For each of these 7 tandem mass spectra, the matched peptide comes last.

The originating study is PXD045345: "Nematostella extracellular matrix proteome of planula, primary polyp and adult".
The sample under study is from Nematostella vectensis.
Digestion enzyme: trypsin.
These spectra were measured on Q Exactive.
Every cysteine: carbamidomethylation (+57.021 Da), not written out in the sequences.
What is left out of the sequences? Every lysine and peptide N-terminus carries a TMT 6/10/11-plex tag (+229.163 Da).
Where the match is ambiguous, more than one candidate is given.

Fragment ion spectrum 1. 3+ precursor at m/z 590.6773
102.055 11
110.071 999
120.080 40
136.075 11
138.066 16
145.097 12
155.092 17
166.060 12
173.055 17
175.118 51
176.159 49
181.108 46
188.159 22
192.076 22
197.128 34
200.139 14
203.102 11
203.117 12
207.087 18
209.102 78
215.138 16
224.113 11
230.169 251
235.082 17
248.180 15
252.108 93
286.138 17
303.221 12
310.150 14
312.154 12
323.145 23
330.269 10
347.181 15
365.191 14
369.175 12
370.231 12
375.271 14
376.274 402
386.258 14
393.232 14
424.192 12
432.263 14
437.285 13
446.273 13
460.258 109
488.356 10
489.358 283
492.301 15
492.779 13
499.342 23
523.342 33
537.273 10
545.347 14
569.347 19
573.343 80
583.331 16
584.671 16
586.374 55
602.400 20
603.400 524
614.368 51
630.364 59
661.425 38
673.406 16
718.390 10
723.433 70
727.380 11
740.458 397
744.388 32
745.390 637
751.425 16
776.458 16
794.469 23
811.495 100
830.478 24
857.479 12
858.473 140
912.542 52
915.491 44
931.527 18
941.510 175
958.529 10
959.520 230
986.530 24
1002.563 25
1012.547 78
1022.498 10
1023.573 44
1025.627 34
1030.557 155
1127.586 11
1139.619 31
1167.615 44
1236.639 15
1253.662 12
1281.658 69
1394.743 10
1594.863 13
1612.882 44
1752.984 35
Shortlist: {"TELGDITAHNIK": "almost certain"}
Chemical formula: C72[13C]8H134N18[15N]2O24; Bonds covered: 10 of 11
Marked peaks: 376.274 (y1), 489.358 (y2), 603.400 (y3), 740.458 (y4), 811.495 (y5), 912.542 (y6), 1025.627 (y7), 460.258 (b2), 573.343 (b3), 630.364 (b4), 745.390 (b5), 858.473 (b6), 959.520 (b7), 1030.557 (b8), 1167.615 (b9), 1281.658 (b10), 1394.743 (b11), 586.374 (y3-NH3), 723.433 (y4-NH3), 794.469 (y5-NH3), 727.380 (b5-H2O), 941.510 (b7-H2O), 1012.547 (b8-H2O), 303.221 (a1), 432.263 (a2), 545.347 (a3), 830.478 (a6), 931.527 (a7), 1002.563 (a8), 1139.619 (a9), 1253.662 (a10), 584.671 (precursor-H2O+++), 173.055 (internal-GD), 181.108 (internal-AH-CO), 197.128 (internal-IT-H2O), 209.102 (internal-AH), 215.138 (internal-IT), 224.113 (internal-HN-CO), 252.108 (internal-HN), 286.138 (internal-LGD), 310.150 (internal-TAH), 323.145 (internal-AHN), 365.191 (internal-HNI), 424.192 (internal-TAHN), 102.055 (immonium E), 110.071 (immonium H), 230.169 (tag ion)

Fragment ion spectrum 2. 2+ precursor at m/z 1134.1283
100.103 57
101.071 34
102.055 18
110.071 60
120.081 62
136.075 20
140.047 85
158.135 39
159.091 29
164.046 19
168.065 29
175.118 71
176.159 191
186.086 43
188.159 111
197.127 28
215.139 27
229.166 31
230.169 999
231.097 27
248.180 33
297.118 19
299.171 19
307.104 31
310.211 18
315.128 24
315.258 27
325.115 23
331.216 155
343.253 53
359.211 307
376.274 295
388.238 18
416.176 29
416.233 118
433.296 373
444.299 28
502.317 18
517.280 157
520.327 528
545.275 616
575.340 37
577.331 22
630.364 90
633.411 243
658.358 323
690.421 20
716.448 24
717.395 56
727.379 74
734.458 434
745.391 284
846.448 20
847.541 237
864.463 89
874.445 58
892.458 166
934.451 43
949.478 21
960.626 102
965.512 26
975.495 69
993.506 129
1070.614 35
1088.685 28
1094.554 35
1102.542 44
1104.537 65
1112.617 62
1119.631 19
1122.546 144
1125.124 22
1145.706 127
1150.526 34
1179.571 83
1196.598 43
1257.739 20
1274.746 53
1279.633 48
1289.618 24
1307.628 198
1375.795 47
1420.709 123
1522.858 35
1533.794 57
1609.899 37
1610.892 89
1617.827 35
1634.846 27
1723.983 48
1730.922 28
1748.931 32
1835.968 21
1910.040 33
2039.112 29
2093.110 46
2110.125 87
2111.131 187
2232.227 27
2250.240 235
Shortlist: {"EGELSFTEGQIITLSGK": "almost certain"}
Chemical formula: C95[13C]8H169N21[15N]2O33; Bonds covered: 16 of 16
Marked peaks: 376.274 (y1), 433.296 (y2), 520.327 (y3), 633.411 (y4), 734.458 (y5), 847.541 (y6), 960.626 (y7), 1088.685 (y8), 1145.706 (y9), 1274.746 (y10), 1375.795 (y11), 1522.858 (y12), 1609.899 (y13), 359.211 (b1), 416.233 (b2), 545.275 (b3), 658.358 (b4), 745.391 (b5), 892.458 (b6), 993.506 (b7), 1122.546 (b8), 1179.571 (b9), 1307.628 (b10), 1420.709 (b11), 1533.794 (b12), 1634.846 (b13), 502.317 (y3-H2O), 716.448 (y5-H2O), 727.379 (b5-H2O), 874.445 (b6-H2O), 975.495 (b7-H2O), 1104.537 (b8-H2O), 1289.618 (b10-H2O), 1617.827 (b13-NH3), 331.216 (a1), 388.238 (a2), 517.280 (a3), 630.364 (a4), 717.395 (a5), 864.463 (a6), 965.512 (a7), 1094.554 (a8), 1279.633 (a10), 1125.124 (precursor-H2O++), 186.086 (internal-GQ), 197.127 (internal-IT-H2O), 215.139 (internal-IT), 231.097 (internal-TE), 297.118 (internal-EGQ-H2O), 299.171 (internal-GQI), 315.128 (internal-EGQ), 416.176 (internal-TEGQ), 101.071 (immonium Q), 102.055 (immonium E), 120.081 (immonium F), 230.169 (tag ion)

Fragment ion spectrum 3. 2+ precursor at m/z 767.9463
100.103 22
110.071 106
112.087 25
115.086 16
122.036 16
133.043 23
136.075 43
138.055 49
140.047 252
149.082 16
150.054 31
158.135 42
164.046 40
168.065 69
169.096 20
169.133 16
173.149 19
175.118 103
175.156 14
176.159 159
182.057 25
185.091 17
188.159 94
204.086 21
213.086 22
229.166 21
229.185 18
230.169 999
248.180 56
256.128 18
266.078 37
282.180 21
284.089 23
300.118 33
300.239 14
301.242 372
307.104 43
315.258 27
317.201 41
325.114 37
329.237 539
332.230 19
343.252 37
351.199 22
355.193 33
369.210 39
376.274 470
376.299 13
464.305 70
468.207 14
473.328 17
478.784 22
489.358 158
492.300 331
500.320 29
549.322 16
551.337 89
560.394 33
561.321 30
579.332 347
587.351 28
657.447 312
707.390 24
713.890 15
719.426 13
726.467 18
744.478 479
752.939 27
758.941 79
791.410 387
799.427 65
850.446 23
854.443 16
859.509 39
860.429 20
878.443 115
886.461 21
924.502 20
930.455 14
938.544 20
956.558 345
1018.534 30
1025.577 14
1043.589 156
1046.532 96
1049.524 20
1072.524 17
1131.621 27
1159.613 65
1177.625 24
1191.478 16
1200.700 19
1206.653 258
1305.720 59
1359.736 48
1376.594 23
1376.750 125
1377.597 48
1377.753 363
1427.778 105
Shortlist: {"VYSPDSPALK": "almost certain"}
Chemical formula: C65[13C]8H117N13[15N]2O20; Bonds covered: 9 of 9
Marked peaks: 376.274 (y1), 489.358 (y2), 560.394 (y3), 657.447 (y4), 744.478 (y5), 859.509 (y6), 956.558 (y7), 478.784 (y7++), 1043.589 (y8), 1206.653 (y9), 329.237 (b1), 492.300 (b2), 579.332 (b3), 791.410 (b5), 878.443 (b6), 1046.532 (b8), 1159.613 (b9), 726.467 (y5-H2O), 938.544 (y7-H2O), 1025.577 (y8-H2O), 561.321 (b3-H2O), 860.429 (b6-H2O), 301.242 (a1), 464.305 (a2), 551.337 (a3), 850.446 (a6), 1018.534 (a8), 1131.621 (a9), 758.941 (precursor-H2O++), 169.096 (internal-PA), 185.091 (internal-SP), 213.086 (internal-PD), 256.128 (internal-SPA), 282.180 (internal-PAL), 300.118 (internal-SPD), 369.210 (internal-SPAL), 468.207 (internal-PDSPA), 136.075 (immonium Y), 230.169 (tag ion)

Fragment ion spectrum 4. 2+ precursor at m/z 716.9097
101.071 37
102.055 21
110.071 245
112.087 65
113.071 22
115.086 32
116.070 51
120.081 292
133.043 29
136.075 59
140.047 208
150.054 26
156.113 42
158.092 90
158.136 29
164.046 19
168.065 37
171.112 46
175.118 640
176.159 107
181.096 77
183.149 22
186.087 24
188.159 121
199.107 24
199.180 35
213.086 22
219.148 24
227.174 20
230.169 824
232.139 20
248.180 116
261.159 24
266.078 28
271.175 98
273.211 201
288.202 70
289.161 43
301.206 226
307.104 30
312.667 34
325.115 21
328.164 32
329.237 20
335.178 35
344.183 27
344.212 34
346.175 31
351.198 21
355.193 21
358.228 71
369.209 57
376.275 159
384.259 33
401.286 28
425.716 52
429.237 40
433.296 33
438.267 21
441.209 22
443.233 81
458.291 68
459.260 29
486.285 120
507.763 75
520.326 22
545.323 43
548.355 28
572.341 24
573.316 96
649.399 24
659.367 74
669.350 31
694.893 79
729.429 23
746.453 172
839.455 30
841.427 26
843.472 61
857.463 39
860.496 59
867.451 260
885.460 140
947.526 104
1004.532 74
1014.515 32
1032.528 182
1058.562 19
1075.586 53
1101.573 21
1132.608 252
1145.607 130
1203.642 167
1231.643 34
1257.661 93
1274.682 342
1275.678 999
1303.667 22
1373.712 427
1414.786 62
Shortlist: {"AGQSNPTFLLR": "almost certain"}
Chemical formula: C61[13C]4H106N17[15N]O18; Bonds covered: 10 of 10
Marked peaks: 175.118 (y1), 288.202 (y2), 401.286 (y3), 548.355 (y4), 649.399 (y5), 746.453 (y6), 860.496 (y7), 947.526 (y8), 1075.586 (y9), 1132.608 (y10), 301.206 (b1), 358.228 (b2), 486.285 (b3), 573.316 (b4), 885.460 (b7), 1032.528 (b8), 1145.607 (b9), 158.092 (y1-NH3), 271.175 (y2-NH3), 384.259 (y3-NH3), 729.429 (y6-NH3), 843.472 (y7-NH3), 1058.562 (y9-NH3), 669.350 (b5-H2O), 867.451 (b7-H2O), 1014.515 (b8-H2O), 273.211 (a1), 458.291 (a3), 545.323 (a4), 857.463 (a7), 1004.532 (a8), 328.164 (internal-PTF-H2O), 346.175 (internal-PTF), 459.260 (internal-PTFL), 572.341 (internal-PTFLL), 101.071 (immonium Q), 112.087 (immonium R-NH3), 120.081 (immonium F), 230.169 (tag ion)

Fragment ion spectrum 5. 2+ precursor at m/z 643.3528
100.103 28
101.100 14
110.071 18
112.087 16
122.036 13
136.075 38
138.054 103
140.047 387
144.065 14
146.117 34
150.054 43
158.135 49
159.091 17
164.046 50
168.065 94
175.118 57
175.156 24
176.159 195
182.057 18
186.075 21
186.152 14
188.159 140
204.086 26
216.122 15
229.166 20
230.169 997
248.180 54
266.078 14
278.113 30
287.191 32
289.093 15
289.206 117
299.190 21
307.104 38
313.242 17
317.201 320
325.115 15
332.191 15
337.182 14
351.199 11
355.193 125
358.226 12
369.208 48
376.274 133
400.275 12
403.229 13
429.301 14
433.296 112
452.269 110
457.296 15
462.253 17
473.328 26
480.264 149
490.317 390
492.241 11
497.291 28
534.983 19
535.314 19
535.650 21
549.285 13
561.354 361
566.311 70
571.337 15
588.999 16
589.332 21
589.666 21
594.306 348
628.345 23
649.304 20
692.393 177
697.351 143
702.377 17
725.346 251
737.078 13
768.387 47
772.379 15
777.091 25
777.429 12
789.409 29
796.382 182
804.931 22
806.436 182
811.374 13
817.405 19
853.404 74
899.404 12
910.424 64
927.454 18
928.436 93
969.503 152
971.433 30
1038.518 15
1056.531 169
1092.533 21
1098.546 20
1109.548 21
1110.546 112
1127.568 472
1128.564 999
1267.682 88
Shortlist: {"SYNMAGGK": "almost certain"}
Chemical formula: C50[13C]8H94N12[15N]2O16S; Bonds covered: 7 of 7
Marked peaks: 376.274 (y1), 433.296 (y2), 490.317 (y3), 561.354 (y4), 692.393 (y5), 806.436 (y6), 969.503 (y7), 317.201 (b1), 480.264 (b2), 594.306 (b3), 725.346 (b4), 796.382 (b5), 853.404 (b6), 910.424 (b7), 789.409 (y6-NH3), 462.253 (b2-H2O), 289.206 (a1), 452.269 (a2), 566.311 (a3), 697.351 (a4), 768.387 (a5), 136.075 (immonium Y), 230.169 (tag ion)

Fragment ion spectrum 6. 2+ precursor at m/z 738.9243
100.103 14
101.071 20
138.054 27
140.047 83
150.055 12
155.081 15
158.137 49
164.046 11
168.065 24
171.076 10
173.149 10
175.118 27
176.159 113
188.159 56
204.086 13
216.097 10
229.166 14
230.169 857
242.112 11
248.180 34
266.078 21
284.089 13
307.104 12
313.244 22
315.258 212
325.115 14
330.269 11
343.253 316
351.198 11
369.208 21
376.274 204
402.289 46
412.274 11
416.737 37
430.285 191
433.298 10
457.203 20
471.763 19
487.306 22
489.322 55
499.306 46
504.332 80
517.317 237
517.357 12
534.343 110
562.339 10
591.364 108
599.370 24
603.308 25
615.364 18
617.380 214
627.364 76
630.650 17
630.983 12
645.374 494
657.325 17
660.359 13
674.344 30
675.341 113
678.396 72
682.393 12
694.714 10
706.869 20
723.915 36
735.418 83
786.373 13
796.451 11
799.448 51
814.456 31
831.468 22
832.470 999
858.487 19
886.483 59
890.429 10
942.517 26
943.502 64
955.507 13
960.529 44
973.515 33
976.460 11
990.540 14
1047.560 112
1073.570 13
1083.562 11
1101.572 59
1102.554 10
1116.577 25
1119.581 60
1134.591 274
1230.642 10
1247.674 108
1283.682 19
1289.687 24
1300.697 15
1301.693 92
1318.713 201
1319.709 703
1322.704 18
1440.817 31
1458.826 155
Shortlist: {"LSSQPGSSQK": "almost certain"}
Chemical formula: C57[13C]8H111N15[15N]2O21; Bonds covered: 9 of 9
Marked peaks: 376.274 (y1), 504.332 (y2), 591.364 (y3), 678.396 (y4), 735.418 (y5), 832.470 (y6), 416.737 (y6++), 960.529 (y7), 1047.560 (y8), 1134.591 (y9), 343.253 (b1), 430.285 (b2), 517.317 (b3), 645.374 (b4), 799.448 (b6), 886.483 (b7), 973.515 (b8), 1101.572 (b9), 487.306 (y2-NH3), 814.456 (y6-H2O), 942.517 (y7-H2O), 943.502 (y7-NH3), 471.763 (y7-H2O++), 1116.577 (y9-H2O), 412.274 (b2-H2O), 499.306 (b3-H2O), 627.364 (b4-H2O), 955.507 (b8-H2O), 1083.562 (b9-H2O), 315.258 (a1), 402.289 (a2), 489.322 (a3), 617.380 (a4), 858.487 (a7), 1073.570 (a9), 155.081 (internal-PG), 216.097 (internal-SQ), 242.112 (internal-PGS), 457.203 (internal-PGSSQ), 101.071 (immonium Q), 230.169 (tag ion)

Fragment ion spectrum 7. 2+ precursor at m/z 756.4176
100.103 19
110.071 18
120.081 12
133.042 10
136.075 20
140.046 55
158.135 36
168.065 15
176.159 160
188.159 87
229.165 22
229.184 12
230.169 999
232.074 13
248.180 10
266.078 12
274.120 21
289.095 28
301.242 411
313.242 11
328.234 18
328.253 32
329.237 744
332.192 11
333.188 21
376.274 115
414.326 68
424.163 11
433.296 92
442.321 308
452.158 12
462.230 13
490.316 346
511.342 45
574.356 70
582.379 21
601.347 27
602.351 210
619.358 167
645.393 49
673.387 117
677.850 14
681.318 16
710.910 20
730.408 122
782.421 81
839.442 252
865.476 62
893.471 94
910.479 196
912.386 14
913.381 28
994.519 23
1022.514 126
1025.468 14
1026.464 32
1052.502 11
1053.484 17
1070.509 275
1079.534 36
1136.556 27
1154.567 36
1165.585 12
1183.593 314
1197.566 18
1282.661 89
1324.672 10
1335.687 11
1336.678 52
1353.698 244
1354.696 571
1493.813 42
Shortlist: {"VICAGYEGGK": "almost certain"}
Chemical formula: C61[13C]8H112N14[15N]2O19S; Bonds covered: 9 of 9
Marked peaks: 376.274 (y1), 433.296 (y2), 490.316 (y3), 619.358 (y4), 782.421 (y5), 839.442 (y6), 910.479 (y7), 1070.509 (y8), 1183.593 (y9), 329.237 (b1), 442.321 (b2), 602.351 (b3), 673.387 (b4), 730.408 (b5), 893.471 (b6), 1022.514 (b7), 1079.534 (b8), 1136.556 (b9), 601.347 (y4-H2O), 1052.502 (y8-H2O), 1053.484 (y8-NH3), 1165.585 (y9-H2O), 301.242 (a1), 414.326 (a2), 574.356 (a3), 645.393 (a4), 865.476 (a6), 994.519 (a7), 232.074 (internal-CA), 274.120 (internal-IC), 289.095 (internal-CAG), 452.158 (internal-CAGY), 133.042 (immonium C(cam)), 136.075 (immonium Y), 230.169 (tag ion)